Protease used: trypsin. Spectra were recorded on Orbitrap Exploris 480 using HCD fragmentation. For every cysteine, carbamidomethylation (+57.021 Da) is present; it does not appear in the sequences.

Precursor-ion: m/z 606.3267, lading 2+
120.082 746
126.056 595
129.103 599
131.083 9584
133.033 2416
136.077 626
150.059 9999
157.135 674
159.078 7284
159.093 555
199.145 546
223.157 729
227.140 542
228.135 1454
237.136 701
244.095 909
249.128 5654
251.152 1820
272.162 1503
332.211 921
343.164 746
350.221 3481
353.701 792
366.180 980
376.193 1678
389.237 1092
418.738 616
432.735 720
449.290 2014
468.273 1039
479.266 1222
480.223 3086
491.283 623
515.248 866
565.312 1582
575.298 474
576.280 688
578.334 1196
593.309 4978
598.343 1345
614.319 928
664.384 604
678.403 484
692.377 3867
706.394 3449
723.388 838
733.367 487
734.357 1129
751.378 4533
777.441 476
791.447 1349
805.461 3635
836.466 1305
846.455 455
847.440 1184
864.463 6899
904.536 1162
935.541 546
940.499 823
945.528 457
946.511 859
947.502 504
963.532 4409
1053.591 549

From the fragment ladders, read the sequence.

A precursor at m/z 606.3267 with charge 2+ means a neutral mass of 1210.639 Da.

From the C-terminus, the y series, with water plus one proton (19.018) as its origin:
y1 150.059: +131.041 = M
y2 249.128: +99.069 = V
y? 598.343: +349.215 = residues not identified by this step
y? 940.499: +342.156 = residues not identified by this step
y? 1053.591: +113.092 = L/I
What is left from the last y ion to MH+: 158.06 = a gap that fits A + S, or G + T (order open)

b series read N-terminus first; origin at a proton (1.007):
b2 159.078: +158.071 = a gap that fits A + S, or G + T (order open)
b3 272.162: +113.084 = L/I
b5 515.248: +243.086 = a gap that fits D + Q, or E + N, or G + W (order open)
b6 614.319: +99.071 = V
b7 751.378: +137.059 = H
b8 864.463: +113.085 = L/I
b9 963.532: +99.069 = V
Last b -> MH+ - H2O (whole peptide): 230.10 = a gap that fits E + T, or M + V (order open)

These steps get as far as (158.071 Da)L(243.086 Da)VHLVVM, leaving the gaps open. Read L as L or I.

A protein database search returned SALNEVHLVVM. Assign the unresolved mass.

Gap 158.071 -> SA (158.069)
Gap 243.086 -> NE (243.086)
Calculated mass 1210.638 Da; observed 1210.639 Da.

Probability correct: 0.99
Ions assigned: y(1) (150.059), a(2) (131.083), b(2) (159.078), b(8) (864.463), y(2) (249.128), b(7) (751.378), b(9) (963.532), internal-VHL (350.221), internal-NEVH (480.223), internal-VHLV (449.290), internal-HL (251.152), b(7)^2 (376.193), b(3) (272.162), internal-LN (228.135), y(5) (598.343), a(8) (836.466), internal-EVHL (479.266), b(8)-NH3 (847.440), b(7)-NH3 (734.357), internal-EVH (366.180), b(6) (614.319), internal-NE (244.095), b(5) (515.248), b(9)-NH3 (946.511), a(7) (723.388), y(8) (940.499), internal-NEV (343.164), internal-HL-CO (223.157), b(8)^2 (432.735), internal-VH (237.136), y(9) (1053.591), internal-VV (199.145), a(9) (935.541), b(7)-H2O (733.367), b(9)-H2O (945.528), b(8)-H2O (846.455)